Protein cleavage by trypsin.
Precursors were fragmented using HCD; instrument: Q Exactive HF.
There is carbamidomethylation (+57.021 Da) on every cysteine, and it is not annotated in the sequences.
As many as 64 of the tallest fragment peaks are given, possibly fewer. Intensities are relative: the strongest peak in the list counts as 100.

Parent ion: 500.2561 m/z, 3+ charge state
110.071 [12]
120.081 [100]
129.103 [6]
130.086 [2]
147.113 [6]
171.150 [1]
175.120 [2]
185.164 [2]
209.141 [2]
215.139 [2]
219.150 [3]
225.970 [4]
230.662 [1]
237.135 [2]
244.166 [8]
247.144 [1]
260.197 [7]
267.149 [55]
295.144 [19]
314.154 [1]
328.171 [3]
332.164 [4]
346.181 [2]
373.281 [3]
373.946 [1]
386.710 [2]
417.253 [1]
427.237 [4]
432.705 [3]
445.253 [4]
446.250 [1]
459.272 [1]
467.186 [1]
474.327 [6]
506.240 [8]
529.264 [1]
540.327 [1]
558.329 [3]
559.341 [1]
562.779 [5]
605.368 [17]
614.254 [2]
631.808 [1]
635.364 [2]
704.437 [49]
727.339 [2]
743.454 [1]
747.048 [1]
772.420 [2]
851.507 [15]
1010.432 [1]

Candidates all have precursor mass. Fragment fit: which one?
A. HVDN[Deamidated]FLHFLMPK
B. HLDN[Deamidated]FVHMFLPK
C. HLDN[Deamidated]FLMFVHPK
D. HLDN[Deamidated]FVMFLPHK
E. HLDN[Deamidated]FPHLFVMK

A.

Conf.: 95%
Peak assignments: 110.071 = imm H, 120.081 = imm F, 129.103 = y1-H2O, 130.086 = y1-NH3, 147.113 = y1, 209.141 = a2, 237.135 = b2, 244.166 = y2, 386.710 = y6^2, 432.705 = b7^2, 467.186 = b4, 506.240 = b8^2, 562.779 = b9^2, 614.254 = b5, 631.808 = y10^2, 635.364 = y5, 727.339 = b6, 772.420 = y6